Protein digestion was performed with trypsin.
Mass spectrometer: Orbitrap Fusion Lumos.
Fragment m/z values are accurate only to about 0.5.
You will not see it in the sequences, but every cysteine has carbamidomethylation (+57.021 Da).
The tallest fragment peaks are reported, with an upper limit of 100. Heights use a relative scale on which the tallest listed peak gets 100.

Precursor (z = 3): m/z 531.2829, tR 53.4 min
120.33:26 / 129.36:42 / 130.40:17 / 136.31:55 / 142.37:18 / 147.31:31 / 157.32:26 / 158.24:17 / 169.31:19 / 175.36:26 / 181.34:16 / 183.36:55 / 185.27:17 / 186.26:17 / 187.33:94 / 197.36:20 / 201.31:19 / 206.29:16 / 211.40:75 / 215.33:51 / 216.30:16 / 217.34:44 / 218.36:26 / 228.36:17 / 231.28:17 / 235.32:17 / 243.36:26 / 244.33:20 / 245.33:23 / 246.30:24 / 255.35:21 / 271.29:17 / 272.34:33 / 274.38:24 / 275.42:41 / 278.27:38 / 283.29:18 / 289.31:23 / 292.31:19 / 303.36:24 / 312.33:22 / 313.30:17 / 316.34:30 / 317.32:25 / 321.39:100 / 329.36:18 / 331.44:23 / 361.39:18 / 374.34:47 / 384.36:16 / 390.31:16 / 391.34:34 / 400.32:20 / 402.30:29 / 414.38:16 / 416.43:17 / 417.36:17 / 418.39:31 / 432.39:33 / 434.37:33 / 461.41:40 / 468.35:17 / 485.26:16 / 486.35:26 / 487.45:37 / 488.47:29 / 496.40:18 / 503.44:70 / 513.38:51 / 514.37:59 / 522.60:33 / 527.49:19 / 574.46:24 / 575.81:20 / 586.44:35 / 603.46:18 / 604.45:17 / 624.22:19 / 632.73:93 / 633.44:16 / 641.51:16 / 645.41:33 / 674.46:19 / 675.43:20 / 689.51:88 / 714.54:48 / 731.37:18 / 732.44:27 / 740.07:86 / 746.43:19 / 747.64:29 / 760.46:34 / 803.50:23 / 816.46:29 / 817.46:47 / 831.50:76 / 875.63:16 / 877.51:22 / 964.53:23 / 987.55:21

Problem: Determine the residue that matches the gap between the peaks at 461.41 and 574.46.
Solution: Gap: 113.05 | Match: leucine or isoleucine (L/I) | Residue mass: 113.08

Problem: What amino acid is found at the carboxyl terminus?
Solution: K (lysine).

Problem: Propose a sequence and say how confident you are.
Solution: ITLNM[Dioxidation]GVGEAIADKK
Conf.: high, 90%

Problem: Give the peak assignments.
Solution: 147.31: y1, 187.33: a2, 215.33: b2, 275.42: y2, 278.27: y8+++, 390.31: y3, 416.43: y8++, 461.41: y4, 574.46: y5, 645.41: y6, 689.51: y13++, 740.07: y14++, 831.50: y8, 987.55: y10